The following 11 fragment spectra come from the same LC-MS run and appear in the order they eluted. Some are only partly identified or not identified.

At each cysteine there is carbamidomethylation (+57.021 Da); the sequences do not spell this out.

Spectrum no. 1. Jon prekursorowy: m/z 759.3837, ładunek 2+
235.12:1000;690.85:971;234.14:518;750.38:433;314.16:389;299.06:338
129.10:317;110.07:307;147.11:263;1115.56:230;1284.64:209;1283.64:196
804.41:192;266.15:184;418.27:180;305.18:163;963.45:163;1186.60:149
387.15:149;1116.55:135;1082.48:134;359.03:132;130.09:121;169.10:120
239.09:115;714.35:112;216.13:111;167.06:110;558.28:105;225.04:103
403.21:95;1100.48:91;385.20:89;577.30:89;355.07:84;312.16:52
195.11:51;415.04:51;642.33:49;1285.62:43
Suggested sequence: HPPAPAE[Methyl]PSSDLASK (high)
PTMs: methylation on E7 | Precursor mass error: +0.4 ppm | Bonds covered: 9 of 14 | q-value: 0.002
Marked peaks: 110.07 imm H, 129.10 y1-18, 130.09 y1-17, 147.11 y1, 169.10 int(PA), 195.11 int(PP), 216.13 y2-18, 234.14 y2, 235.12 b2, 266.15 int(PPA), 305.18 y3, 312.16 int(PAE[Methyl]), 314.16 b3-18, 385.20 b4-18, 387.15 int(PSSD), 403.21 b4, 418.27 y4, 558.28 y11(2+), 577.30 int(PPAPAE[Methyl]), 642.33 y13(2+), 690.85 y14(2+), 714.35 b7, 750.38 parent-18(2+), 804.41 y8, 1082.48 b11-18, 1115.56 y11, 1186.60 y12, 1283.64 y13, 1284.64 y13 iso1

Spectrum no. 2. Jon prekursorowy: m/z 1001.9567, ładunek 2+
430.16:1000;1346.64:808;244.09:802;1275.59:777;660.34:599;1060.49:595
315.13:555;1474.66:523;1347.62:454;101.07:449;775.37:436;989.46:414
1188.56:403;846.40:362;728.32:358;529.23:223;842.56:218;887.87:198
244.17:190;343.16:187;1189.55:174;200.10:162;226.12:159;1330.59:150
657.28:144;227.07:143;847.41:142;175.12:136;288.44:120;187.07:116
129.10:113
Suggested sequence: DAQDVQASQAE[Methyl]ADQQQTR (high)
PTMs: methylation on E11 | Precursor mass error: +0.0 ppm | Bonds covered: 13 of 17 | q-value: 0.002
Marked peaks: 101.07 imm Q, 175.12 y1, 187.07 b2, 200.10 int(AQ), 244.09 int(QD), 315.13 b3, 343.16 int(QDV), 430.16 b4, 529.23 b5, 657.28 b6, 660.34 y5, 728.32 b7, 775.37 y6, 846.40 y7, 989.46 y8, 1060.49 y9, 1188.56 y10, 1275.59 y11, 1346.64 y12

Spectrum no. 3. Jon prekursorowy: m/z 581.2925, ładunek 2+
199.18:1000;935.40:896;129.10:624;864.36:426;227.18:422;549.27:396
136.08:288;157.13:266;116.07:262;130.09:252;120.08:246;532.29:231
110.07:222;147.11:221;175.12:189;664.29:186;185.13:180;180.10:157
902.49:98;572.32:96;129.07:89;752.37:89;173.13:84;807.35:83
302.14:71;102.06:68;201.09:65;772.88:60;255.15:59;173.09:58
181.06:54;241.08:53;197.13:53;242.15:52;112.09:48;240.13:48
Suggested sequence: LLAGE[Methyl]DGTSER (high)
PTMs: methylation on E5 | Precursor mass error: +2.7 ppm | Bonds covered: 6 of 10 | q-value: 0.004
Marked peaks: 102.06 imm E, 112.09 imm R-17, 129.07 int(AG), 157.13 int(LA-28), 173.09 int(GE[Methyl]-28), 175.12 y1, 185.13 int(LA), 199.18 a2, 201.09 int(GE[Methyl]), 227.18 b2, 242.15 int(LAG), 549.27 y5, 664.29 y6, 807.35 y7, 864.36 y8, 935.40 y9

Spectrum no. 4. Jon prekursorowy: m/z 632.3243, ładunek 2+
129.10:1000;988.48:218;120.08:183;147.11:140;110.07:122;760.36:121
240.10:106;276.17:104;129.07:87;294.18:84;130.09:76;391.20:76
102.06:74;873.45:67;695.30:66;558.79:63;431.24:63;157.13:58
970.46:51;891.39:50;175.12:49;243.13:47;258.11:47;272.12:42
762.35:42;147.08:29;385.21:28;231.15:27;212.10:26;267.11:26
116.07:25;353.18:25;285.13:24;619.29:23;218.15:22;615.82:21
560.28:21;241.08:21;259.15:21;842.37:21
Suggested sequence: FKDLGE[Methyl]EHFK (high) or FKDLGEE[Methyl]HFK (very low)
PTMs: methylation on E6 | Precursor mass error: +3.6 ppm | Bonds covered: 8 of 9 | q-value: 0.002
Marked peaks, assuming the first: 102.06 imm E, 110.07 imm H, 120.08 imm F, 129.10 y1-18, 130.09 y1-17, 147.11 y1, 259.15 b2-17, 267.11 int(EH), 276.17 b2, 285.13 int(HF), 294.18 y2, 391.20 b3, 431.24 y3, 558.79 y9(2+), 560.28 y4, 760.36 y6, 873.45 y7, 970.46 b8, 988.48 y8

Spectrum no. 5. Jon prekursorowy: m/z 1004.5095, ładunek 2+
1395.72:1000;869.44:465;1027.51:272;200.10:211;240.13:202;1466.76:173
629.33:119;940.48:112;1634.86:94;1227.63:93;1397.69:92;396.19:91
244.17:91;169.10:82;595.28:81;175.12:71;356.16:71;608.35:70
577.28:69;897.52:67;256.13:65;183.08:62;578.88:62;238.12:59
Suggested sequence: AQSSPAAPASLSAPE[Methyl]PASQAR (high)
PTMs: methylation on E15 | Precursor mass error: +1.2 ppm | Bonds covered: 10 of 20 | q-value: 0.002
Marked peaks: 169.10 int(PA), 175.12 y1, 183.08 b2-17, 200.10 b2, 238.12 int(SPA-18), 240.13 int(PAA), 256.13 int(SPA), 356.16 b4-18, 595.28 b7-18, 629.33 y6, 869.44 y8, 940.48 y9, 1027.51 y10, 1227.63 y12, 1395.72 y14, 1466.76 y15, 1634.86 y17

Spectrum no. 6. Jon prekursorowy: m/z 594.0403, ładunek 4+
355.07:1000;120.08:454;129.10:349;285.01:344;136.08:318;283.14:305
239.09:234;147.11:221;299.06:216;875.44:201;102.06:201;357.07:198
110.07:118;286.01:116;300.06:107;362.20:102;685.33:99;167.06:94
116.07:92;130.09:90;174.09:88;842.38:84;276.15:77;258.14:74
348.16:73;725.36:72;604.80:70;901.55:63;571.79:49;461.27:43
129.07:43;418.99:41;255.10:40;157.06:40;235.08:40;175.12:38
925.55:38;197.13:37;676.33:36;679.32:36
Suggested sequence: NSFREQLEE[Methyl]EEEAKHNLEK (very low) or NSFREQLEEE[Methyl]EEAKHNLEK (very low) or NSFREQLEEEE[Methyl]EAKHNLEK (very low) or NSFREQLEEEEE[Methyl]AKHNLEK (very low)
Marked peaks, assuming the first: 102.06 imm E, 110.07 imm H, 120.08 imm F, 129.10 y1-18, 130.09 y1-17, 147.11 y1, 174.09 a2, 258.14 y2-18, 276.15 y2, 604.80 y10-18(2+), 676.33 y11-18(2+), 685.33 y11(2+), 875.44 b7

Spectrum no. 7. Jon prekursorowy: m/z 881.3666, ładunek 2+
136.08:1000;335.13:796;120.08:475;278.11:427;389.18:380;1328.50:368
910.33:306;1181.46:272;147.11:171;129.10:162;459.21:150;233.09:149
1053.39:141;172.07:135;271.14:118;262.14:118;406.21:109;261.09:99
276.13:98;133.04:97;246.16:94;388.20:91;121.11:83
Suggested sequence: YNGVFQE[Methyl]CCQAEDK (high)
PTMs: methylation on E7 | Precursor mass error: +3.0 ppm | Bonds covered: 8 of 13 | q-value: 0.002
Marked peaks: 120.08 imm F, 129.10 y1-18, 133.04 imm C(cam), 136.08 imm Y, 147.11 y1, 172.07 int(NG), 261.09 b2-17, 262.14 y2, 271.14 int(NGV), 276.13 int(FQ), 278.11 b2, 335.13 b3, 910.33 y7, 1053.39 y8, 1181.46 y9, 1328.50 y10

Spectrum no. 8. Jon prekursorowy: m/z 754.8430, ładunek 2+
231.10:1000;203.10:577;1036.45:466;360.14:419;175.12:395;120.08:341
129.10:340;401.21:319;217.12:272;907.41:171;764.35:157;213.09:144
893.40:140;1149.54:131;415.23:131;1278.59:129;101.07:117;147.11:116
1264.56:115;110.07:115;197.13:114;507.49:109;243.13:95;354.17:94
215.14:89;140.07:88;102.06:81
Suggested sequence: TEELE[Methyl]EESFPER (low) or TEELEE[Methyl]ESFPER (low)
Marked peaks, assuming the first: 102.06 imm E, 120.08 imm F, 175.12 y1, 203.10 a2, 213.09 b2-18, 215.14 int(EL-28), 231.10 b2, 243.13 int(EL), 360.14 b3, 401.21 y3, 764.35 y6, 893.40 y7, 1149.54 y9, 1278.59 y10

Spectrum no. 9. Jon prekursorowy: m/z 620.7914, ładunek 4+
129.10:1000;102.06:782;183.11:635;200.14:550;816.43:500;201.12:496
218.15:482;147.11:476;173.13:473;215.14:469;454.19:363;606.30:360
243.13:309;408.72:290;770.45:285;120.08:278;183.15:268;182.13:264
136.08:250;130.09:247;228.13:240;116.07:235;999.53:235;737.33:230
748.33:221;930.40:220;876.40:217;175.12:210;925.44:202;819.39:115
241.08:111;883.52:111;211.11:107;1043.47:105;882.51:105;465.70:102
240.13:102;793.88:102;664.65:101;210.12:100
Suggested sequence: QVEDEKNSFREQLEE[Methyl]EEEAK (very low) or QVEDEKNSFREQLEEEE[Methyl]EAK (very low) or QVEDEKNSFREQLEEE[Methyl]EEAK (very low) or QVEDEKNSFREQLEEEEE[Methyl]AK (very low)
Marked peaks, assuming the first: 102.06 imm E, 120.08 imm F, 129.10 y1-18, 130.09 y1-17, 147.11 y1, 200.14 a2, 201.12 y2-17, 210.12 b2-18, 211.11 b2-17, 218.15 y2, 228.13 b2, 454.19 b4-18, 465.70 b8(2+), 737.33 b12-17(2+), 748.33 y6, 793.88 b13-17(2+), 819.39 y13(2+), 876.40 y14(2+)

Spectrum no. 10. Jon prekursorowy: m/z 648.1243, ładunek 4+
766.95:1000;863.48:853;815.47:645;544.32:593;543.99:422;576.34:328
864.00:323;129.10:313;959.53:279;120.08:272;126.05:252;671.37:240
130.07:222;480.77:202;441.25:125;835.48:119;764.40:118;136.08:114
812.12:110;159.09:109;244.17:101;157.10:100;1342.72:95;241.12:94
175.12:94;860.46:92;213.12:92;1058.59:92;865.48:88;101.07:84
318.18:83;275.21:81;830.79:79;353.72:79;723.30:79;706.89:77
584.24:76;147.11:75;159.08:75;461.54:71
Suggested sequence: VGQRPPVEPPPE[Methyl]PTLLALQRPQR (very low) or VGQRPPVEPPPEPTLLALQR[Methyl]PQR (very low)
Marked peaks, assuming the first: 101.07 imm Q, 129.10 a2, 157.10 b2, 175.12 y1, 213.12 int(PE[Methyl]-28), 241.12 int(PE[Methyl]), 318.18 b6(2+), 441.25 b4, 480.77 b9(2+), 543.99 y14(3+), 544.32 y14(3+) iso1, 576.34 y15(3+), 766.95 y13(2+), 815.47 y14(2+), 830.79 y22(3+), 835.48 a8, 863.48 b8, 864.00 y15(2+)

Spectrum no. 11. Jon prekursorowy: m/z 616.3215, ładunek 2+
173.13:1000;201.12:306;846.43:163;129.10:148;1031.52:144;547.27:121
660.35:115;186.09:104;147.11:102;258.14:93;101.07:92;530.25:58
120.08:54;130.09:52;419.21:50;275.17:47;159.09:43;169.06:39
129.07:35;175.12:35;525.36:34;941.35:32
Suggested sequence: SLGQWLQE[Methyl]EK (low) or SLGQWLQEE[Methyl]K (low)
Marked peaks, assuming the first: 101.07 imm Q, 129.10 y1-18, 130.09 y1-17, 147.11 y1, 159.09 imm W, 173.13 a2, 186.09 int(GQ), 201.12 b2, 258.14 b3, 419.21 y3, 530.25 y4-17, 547.27 y4, 660.35 y5, 846.43 y6, 1031.52 y8

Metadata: The sample was prepared from Homo sapiens. The sample: strain: 5-8F nasopharyngeal carcinoma cell line; material: cell lysate; health: nasopharyngeal carcinoma; extract: anti-EphA2 co-immunoprecipitate, SDS-PAGE in-gel tryptic digest. Enzyme used for proteolysis: trypsin. Instrument = Q Exactive; fragmentation = HCD.